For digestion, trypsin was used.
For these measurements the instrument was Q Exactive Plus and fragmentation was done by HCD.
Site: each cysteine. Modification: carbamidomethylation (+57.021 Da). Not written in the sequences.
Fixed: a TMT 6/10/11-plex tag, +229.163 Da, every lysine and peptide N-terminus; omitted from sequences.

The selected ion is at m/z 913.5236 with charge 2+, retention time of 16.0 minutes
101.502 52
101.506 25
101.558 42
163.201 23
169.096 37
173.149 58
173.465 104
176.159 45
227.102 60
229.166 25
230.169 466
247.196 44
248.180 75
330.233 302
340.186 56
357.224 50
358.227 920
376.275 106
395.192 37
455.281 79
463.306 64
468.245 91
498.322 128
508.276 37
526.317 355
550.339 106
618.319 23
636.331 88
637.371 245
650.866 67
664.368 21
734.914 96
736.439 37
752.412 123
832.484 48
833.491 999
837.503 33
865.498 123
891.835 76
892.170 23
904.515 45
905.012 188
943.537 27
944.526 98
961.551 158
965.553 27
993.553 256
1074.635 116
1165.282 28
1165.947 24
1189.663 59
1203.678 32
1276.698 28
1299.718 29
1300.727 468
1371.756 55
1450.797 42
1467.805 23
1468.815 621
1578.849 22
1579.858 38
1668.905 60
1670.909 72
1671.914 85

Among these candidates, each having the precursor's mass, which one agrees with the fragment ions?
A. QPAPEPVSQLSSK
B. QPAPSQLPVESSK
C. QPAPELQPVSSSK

Candidate C. The b and y ions that match come to 16 for A, 14 for B and 22 for C.

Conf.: 0.99
Marked peaks:
y1: 376.275
y2: 463.306
y3: 550.339
y4: 637.371
y5: 736.439
y6: 833.491
y7: 961.551
y8: 1074.635
y9: 1203.678
y10: 1300.727
y10^2: 650.866
y11: 1371.756
y12: 1468.815
y12^2: 734.914
b1: 358.227
b2: 455.281
b3: 526.317
b5: 752.412
b6: 865.498
b7: 993.553
b9: 1189.663
b10: 1276.698
y7-H2O: 943.537
y7-NH3: 944.526
a1: 330.233
a3: 498.322
a6: 837.503
a7: 965.553
precursor-H2O^2: 904.515
precursor-NH3^2: 905.012
int. PA: 169.096
int. PE: 227.102
int. PEL: 340.186
int. PAPE: 395.192
int. PELQ: 468.245
int. PAPEL: 508.276
int. PAPELQ: 636.331
int. PELQPV: 664.368
tag ion: 230.169